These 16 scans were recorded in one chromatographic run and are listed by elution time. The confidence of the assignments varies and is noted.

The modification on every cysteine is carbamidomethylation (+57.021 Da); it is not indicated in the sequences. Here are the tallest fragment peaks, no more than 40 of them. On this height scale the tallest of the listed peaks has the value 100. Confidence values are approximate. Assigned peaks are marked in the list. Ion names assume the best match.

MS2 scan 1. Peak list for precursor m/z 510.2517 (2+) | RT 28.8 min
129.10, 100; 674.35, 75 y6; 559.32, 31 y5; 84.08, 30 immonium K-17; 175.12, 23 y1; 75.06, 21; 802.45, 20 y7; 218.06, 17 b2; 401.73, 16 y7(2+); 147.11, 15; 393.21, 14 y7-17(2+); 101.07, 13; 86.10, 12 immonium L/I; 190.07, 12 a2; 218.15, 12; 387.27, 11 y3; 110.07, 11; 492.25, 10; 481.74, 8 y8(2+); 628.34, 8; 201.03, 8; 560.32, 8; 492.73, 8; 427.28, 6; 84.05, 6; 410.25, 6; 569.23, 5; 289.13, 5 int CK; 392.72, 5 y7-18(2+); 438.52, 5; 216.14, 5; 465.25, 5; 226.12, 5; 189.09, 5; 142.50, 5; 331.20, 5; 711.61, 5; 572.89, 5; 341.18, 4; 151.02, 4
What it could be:
1. GCKN[Deamidated]GDIVR, high, 99%
Explained intensity: 49%
Protein match: GTPase Obg (obg, Q99TK9)

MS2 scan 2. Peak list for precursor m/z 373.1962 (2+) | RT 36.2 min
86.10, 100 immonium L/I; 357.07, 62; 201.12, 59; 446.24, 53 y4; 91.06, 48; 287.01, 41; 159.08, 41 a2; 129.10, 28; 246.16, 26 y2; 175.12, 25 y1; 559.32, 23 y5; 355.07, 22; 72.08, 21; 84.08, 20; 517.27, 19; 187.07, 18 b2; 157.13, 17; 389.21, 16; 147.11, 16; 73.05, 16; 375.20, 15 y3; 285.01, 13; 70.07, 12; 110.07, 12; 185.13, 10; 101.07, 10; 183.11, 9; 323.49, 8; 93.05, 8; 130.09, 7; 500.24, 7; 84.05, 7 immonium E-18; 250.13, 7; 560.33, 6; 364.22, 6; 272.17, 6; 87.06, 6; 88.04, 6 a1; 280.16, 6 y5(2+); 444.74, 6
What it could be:
1. N[Deamidated]AIAEAR, high, 98%
Explained intensity: 38%
Protein match: Small ribosomal subunit protein uS2 (rpsB, P66543)

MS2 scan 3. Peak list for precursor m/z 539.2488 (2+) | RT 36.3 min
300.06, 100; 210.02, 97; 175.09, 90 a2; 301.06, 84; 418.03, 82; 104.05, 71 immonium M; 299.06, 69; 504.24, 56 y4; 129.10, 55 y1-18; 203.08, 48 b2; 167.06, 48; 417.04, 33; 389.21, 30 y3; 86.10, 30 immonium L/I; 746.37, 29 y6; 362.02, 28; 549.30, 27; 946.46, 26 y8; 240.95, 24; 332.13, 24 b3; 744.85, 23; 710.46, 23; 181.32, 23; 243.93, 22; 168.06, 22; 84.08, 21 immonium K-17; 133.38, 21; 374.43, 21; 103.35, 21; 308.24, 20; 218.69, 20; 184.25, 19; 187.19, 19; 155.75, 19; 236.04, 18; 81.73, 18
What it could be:
1. MAELEN[Deamidated]NQK, fairly high, 95%
Explained intensity: 35%

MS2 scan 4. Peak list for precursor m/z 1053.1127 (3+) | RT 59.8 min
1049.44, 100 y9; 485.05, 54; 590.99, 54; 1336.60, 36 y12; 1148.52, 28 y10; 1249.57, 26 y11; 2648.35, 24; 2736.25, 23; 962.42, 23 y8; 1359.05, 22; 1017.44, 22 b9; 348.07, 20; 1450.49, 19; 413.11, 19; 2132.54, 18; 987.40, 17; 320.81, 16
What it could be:
1. VKEDAEDETNEDEQSTSTVSEDGTEQQR isolated at M+1, low, 60%

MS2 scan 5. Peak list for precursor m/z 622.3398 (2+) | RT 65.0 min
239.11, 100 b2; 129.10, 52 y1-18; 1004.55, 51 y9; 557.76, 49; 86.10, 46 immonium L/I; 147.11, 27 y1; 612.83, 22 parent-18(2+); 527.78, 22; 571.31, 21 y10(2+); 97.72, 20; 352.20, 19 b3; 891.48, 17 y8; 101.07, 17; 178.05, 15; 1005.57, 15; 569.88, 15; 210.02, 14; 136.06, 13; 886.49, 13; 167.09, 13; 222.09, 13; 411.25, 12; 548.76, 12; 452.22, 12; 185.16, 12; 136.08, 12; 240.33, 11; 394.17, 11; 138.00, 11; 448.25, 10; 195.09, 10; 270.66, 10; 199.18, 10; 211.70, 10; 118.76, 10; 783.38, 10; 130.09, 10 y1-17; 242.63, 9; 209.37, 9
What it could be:
1. THIDSIKATEK isolated at M+1, high, 99%
Explained intensity: 48%

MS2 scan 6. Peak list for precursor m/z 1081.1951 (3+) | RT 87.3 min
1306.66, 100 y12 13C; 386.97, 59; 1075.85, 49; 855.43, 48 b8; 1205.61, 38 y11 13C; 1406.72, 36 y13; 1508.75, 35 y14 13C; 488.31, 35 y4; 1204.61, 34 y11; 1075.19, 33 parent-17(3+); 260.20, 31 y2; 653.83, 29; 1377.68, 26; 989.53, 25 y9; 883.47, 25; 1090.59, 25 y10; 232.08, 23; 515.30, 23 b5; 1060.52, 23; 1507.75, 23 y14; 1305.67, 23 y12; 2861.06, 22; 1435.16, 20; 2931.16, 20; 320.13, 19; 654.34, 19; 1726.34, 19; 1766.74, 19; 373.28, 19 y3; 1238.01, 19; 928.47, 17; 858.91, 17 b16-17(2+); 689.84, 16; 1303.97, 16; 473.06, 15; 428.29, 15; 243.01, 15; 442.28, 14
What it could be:
1. VATSRPQDNKSFSSNNTTTNTSSNNVDILK isolated at M+1, low, 50%
2. VATSRPQDNKSFSSN[Deamidated]NTTTNTSSNNVDILK, very low, 15%
3. VATSRPQDN[Deamidated]KSFSSNNTTTNTSSNNVDILK, very low, 10%
4. VATSRPQDNKSFSSNN[Deamidated]TTTNTSSNNVDILK, very low, 10%
The 1 Da shift has two readings: isotope or deamidation.
Protein match: Cell cycle protein GpsB (gpsB, Q99U42)

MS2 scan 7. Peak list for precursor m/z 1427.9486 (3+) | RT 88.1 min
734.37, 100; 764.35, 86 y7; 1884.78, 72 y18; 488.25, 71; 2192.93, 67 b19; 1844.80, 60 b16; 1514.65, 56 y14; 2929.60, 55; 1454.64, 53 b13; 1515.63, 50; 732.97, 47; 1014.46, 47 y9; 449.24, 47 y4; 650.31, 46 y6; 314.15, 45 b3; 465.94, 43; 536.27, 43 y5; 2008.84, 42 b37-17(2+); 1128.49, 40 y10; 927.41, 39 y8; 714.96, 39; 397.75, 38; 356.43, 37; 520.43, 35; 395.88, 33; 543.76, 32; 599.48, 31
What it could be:
1. NAQQN[Deamidated]GGQRQQNEFQDYGQGFGGQQSGQNNSYNNSSNTK isolated at M+1, low, 60%
2. NAQQNGGQRQQN[Deamidated]EFQDYGQGFGGQQSGQNNSYNNSSNTK isolated at M+1, very low, 15%

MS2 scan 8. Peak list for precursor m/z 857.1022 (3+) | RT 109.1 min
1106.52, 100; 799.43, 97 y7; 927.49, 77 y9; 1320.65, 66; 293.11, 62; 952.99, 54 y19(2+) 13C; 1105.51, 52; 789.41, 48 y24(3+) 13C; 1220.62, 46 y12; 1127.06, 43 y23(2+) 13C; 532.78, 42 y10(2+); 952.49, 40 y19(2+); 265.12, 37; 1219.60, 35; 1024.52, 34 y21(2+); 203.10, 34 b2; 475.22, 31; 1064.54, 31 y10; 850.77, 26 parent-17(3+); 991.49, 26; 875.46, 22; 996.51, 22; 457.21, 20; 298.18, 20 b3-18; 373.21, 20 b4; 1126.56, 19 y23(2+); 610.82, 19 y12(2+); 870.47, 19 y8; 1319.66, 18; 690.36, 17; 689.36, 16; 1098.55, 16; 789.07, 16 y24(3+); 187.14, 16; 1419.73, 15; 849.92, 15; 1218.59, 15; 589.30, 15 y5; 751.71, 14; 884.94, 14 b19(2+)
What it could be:
1. TTIGFGSPNKAGTN[Deamidated]GVHGAPLGEVER isolated at M+2, fairly high, 85%
Explained intensity: 54%
Protein match: Transketolase (tkt, P66962)

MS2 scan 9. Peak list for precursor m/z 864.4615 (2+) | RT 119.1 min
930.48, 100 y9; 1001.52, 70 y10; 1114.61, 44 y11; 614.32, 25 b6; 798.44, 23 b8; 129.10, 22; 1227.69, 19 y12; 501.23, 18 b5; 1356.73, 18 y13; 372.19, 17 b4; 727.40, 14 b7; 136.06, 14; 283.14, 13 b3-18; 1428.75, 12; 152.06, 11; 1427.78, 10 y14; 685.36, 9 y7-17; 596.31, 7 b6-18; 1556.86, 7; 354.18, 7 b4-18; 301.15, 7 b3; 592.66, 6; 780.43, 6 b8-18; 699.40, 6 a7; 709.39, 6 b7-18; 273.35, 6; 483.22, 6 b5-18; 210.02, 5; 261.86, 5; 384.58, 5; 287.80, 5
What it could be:
1. N[Deamidated]GKAELLAPMSAIAGQR, fairly high, 90%
Explained intensity: 81%
Protein match: Alanine dehydrogenase 1 (ald1, P63478)

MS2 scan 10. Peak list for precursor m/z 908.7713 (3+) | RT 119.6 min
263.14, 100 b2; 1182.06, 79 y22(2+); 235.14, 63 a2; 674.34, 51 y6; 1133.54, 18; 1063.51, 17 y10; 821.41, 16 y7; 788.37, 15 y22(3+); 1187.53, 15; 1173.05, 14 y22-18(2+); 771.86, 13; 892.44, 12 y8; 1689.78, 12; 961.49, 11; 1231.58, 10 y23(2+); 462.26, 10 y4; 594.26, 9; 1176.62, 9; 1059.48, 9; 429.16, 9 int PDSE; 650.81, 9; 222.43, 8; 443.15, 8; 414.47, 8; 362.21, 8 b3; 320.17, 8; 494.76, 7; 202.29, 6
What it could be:
1. VYVPN[Deamidated]DDEGRTTTVIGNAFPDSEVK, very low, 35%

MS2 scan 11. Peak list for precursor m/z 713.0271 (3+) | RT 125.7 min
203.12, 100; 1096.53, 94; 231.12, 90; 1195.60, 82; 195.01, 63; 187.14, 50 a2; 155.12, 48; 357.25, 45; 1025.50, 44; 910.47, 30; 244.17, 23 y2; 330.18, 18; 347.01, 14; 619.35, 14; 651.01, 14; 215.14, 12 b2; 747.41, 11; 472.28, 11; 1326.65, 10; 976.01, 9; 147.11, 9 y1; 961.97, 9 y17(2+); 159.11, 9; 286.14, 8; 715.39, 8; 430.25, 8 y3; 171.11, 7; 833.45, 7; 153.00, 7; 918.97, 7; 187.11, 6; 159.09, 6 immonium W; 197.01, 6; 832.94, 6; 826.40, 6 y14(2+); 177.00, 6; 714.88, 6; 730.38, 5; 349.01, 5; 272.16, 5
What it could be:
1. TLSAIVEQNHDDN[Deamidated]GIVWPK, very low, 30%
2. TLSAIVEQN[Deamidated]HDDNGIVWPK, very low, 10%
Positional isomers that this scan does not fully resolve.

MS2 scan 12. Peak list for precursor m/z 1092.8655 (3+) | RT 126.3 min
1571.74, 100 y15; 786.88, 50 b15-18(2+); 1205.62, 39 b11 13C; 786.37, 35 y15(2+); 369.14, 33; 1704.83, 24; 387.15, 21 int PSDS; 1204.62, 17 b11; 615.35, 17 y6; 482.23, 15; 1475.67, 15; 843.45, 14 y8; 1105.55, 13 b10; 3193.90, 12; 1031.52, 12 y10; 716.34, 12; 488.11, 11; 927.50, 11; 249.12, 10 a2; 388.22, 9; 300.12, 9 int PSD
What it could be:
1. EFSNDAKITVVPSDSIPADQEGMDIGPNTVK isolated at M+2, low, 60%

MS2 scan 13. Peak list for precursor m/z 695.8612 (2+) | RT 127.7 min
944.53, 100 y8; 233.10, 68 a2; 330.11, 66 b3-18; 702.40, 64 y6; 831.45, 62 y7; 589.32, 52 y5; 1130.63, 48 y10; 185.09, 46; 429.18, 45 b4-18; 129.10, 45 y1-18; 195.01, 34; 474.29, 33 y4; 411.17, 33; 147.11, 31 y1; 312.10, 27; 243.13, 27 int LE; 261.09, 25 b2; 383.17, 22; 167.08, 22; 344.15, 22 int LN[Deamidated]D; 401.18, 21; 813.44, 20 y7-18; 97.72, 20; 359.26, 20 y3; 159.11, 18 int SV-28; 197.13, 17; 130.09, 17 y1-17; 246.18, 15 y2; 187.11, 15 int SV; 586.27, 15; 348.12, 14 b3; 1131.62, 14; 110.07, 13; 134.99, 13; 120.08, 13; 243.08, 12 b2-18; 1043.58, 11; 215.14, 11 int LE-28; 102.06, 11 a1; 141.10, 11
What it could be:
1. EMSVLELN[Deamidated]DLVK, high, 99%
Explained intensity: 72%
Protein match: Large ribosomal subunit protein bL12 (rplL, P66061)

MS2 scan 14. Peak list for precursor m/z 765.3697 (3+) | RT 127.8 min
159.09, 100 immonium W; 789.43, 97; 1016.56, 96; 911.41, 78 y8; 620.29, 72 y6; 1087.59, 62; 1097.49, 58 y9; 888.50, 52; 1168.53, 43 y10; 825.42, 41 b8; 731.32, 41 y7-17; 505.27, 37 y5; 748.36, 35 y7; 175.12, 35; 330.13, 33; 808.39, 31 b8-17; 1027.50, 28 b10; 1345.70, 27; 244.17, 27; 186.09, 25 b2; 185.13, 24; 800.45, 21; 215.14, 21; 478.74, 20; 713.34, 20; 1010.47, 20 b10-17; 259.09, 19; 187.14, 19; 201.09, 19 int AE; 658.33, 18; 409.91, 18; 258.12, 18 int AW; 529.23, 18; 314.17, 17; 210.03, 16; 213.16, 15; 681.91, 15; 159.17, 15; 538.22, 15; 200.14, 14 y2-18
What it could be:
1. ANLGNQNIMAVAWYQN[Deamidated]SAEAK, fairly high, 90%
Explained intensity: 48%

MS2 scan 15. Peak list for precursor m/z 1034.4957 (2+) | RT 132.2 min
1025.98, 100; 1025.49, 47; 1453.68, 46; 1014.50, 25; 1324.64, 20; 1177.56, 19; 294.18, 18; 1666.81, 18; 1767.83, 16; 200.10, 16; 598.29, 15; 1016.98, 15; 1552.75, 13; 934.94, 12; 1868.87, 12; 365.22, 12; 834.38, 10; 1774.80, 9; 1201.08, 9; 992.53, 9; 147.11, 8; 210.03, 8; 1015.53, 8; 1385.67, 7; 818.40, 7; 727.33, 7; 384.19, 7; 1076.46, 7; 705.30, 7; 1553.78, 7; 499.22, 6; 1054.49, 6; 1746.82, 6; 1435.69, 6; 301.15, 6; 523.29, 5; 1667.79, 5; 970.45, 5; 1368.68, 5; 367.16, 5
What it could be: no reliable match

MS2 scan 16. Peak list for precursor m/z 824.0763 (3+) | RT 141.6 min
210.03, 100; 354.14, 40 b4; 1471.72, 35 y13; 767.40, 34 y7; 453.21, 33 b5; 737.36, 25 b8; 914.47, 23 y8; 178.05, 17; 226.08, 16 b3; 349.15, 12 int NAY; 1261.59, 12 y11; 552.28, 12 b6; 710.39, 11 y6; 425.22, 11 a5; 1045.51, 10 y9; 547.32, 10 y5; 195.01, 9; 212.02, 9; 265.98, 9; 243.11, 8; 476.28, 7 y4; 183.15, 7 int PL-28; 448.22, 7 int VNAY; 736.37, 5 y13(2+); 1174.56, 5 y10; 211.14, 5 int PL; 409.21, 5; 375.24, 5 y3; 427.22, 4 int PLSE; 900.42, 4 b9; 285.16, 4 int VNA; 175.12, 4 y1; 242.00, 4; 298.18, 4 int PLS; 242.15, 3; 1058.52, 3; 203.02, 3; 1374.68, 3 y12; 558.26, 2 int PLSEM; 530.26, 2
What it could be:
1. GN[Ammonia-loss]AQVVNAYVPLSEMFGYATSLR, medium, 65%
2. GNAQ[Ammonia-loss]VVNAYVPLSEMFGYATSLR, very low, 5%
Positional isomers that this scan does not fully resolve.

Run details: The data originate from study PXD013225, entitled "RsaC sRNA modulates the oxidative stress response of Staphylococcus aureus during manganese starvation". Sample from Staphylococcus aureus. The study examines how the atypical small RNA RsaC of Staphylococcus aureus controls the oxidative stress response, manganese import and nutritional immunity. Label-free proteomics compared cytoplasmic proteins of tested strains grown for 6 h in BHI or in manganese-depleted (chelex-treated) BHI with or without added MnCl2. The sample was digested using trypsin.